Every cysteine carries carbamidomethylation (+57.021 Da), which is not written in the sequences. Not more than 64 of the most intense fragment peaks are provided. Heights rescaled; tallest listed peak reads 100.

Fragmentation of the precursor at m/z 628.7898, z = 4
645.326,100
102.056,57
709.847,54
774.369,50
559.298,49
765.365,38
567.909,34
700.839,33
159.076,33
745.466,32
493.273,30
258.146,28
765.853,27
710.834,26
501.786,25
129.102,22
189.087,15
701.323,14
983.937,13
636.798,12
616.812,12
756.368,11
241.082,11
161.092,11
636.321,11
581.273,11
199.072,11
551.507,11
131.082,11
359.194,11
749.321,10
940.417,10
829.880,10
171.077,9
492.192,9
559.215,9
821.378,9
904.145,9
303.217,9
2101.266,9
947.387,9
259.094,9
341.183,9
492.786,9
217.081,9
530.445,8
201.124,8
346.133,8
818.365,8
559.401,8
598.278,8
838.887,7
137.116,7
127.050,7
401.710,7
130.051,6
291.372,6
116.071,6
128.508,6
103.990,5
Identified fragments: 303.217: y2 | 559.401: y4 | 745.466: y6 | 501.786: y8++ | 559.298: y9++ | 616.812: y10++ | 645.326: y11++ | 709.847: y12++ | 774.369: y13++ | 838.887: y14++ | 159.076: b2 | 258.146: b3 | 359.194: b4 | 749.321: b8 | 129.102: y1-H2O | 492.786: y8-H2O++ | 493.273: y8-NH3++ | 636.321: y11-H2O++ | 700.839: y12-H2O++ | 701.323: y12-NH3++ | 765.365: y13-H2O++ | 765.853: y13-NH3++ | 829.880: y14-H2O++ | 341.183: b4-H2O | 818.365: b9-H2O | 947.387: b10-H2O | 131.082: a2 | 161.092: int TS-CO | 171.077: int TS-H2O | 189.087: int TS | 199.072: int SE-H2O | 201.124: int VT | 217.081: int SE | 241.082: int EE-H2O | 259.094: int EE | 102.056: E immonium
Likeliest peptide: TGVTSTSDSEEEGDDQEGEKKRK [high]
Mods: none | Formula: C98H162N30O47 | Intensity explained: 76% | Neutral mass: 2511.130 Da | Order not fixed by the main ion series: T1-G2, S5-D8, Q16-E17, G18-E19, R22-K23

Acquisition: organism=Homo sapiens. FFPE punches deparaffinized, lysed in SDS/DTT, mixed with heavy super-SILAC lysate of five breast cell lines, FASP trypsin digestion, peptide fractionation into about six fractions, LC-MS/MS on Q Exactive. Sample details: material: breast tumour tissue (FFPE) spiked with super-SILAC mix. The proteins underwent trypsin digestion. Tandem mass spectra were obtained by HCD.